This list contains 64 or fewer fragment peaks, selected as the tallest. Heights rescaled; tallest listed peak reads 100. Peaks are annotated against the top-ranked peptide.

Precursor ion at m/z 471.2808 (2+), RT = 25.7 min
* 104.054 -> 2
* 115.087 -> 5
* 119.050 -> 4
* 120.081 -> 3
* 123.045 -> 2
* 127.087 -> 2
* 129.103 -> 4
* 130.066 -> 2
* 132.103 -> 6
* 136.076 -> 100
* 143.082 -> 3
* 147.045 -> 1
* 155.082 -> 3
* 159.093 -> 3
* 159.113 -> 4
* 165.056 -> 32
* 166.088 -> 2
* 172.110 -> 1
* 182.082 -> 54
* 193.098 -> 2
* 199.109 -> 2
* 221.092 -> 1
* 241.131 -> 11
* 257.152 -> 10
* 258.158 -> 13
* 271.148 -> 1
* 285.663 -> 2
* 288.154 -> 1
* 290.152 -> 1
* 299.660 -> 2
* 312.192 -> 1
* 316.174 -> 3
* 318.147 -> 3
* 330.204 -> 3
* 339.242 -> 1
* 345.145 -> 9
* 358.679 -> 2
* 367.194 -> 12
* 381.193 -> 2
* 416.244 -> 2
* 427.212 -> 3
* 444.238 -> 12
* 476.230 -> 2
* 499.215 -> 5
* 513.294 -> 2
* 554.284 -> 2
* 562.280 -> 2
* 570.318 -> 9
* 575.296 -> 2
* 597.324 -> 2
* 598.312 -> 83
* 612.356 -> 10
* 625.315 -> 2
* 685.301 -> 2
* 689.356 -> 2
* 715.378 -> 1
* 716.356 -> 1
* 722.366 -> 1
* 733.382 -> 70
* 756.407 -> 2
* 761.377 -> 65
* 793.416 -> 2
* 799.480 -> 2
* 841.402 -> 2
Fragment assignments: -
Shortlist: unidentified

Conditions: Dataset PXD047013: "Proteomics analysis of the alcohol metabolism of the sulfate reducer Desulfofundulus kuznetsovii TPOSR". Taxonomy: Desulfofundulus sp. TPOSR. Recorded for this sample: strain: TPOSR (DSM 110707); genome: GCF_011393055.1; material: cells; treatment: methanol (20 mM) as electron donor; time: mid-exponential phase. Digest: trypsin. Fragmentation by HCD; spectra measured on Orbitrap Exploris 480.